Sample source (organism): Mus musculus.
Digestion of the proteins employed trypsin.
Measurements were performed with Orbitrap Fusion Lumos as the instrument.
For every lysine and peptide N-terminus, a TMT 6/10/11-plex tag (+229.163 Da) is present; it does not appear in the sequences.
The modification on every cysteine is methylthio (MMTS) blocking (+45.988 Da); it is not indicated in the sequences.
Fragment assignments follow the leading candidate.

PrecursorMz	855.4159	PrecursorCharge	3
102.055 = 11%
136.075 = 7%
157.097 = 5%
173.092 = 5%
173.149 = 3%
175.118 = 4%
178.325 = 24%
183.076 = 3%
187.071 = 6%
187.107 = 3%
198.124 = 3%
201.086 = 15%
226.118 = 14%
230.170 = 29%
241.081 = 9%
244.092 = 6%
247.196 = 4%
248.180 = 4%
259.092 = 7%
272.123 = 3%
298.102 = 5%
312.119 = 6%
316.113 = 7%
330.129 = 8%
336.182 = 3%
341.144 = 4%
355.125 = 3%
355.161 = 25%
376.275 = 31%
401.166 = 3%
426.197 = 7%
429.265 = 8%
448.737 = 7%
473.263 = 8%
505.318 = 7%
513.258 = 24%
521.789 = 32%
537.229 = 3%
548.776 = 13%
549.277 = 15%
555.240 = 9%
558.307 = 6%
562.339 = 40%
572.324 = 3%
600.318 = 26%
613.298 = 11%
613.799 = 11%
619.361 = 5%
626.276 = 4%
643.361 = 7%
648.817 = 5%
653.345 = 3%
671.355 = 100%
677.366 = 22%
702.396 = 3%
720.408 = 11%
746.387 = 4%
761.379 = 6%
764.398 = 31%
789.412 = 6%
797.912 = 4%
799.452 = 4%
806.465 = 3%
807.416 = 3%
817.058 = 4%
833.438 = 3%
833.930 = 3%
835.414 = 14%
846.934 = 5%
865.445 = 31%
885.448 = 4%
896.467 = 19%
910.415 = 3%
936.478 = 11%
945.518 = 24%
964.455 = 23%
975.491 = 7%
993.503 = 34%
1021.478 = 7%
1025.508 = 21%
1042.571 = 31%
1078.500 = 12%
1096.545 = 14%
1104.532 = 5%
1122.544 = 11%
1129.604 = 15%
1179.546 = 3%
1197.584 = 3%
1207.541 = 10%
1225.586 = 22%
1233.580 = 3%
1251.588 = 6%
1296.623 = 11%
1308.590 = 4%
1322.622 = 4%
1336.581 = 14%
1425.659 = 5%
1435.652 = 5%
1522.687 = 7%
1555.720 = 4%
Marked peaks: 619.361 [y_3], 720.408 [y_4], 945.518 [y_6], 473.263 [y_6^2+], 1042.571 [y_7], 521.789 [y_7^2+], 1129.604 [y_8], 429.265 [b_2], 558.307 [b_3], 835.414 [b_5], 964.455 [b_6], 1021.478 [b_7], 1078.500 [b_8], 1207.541 [b_9], 1336.581 [b_10], 1435.652 [b_11], 1522.687 [b_12], 244.092 [y_2-H2O], 702.396 [y_4-H2O], 807.416 [a_5], 1179.546 [a_9], 1308.590 [a_10], 298.102 [int GEE-H2O], 316.113 [int GEE], 799.452 [int PQTKD], 102.055 [imm(E)], 136.075 [imm(Y)], 230.170 [cleaved tag]
Peptide: AQENYEGGEEVSPPQTKDQ
Estimated probability: 0.90
Also possible: none
Molecular formula: C103[13C]8H172N26[15N]2O41 | Calculated monoisotopic mass: 2563.2444 Da | Precursor error: -7.2 ppm | Intensity explained: 28% | Bonds covered: 13 of 18 | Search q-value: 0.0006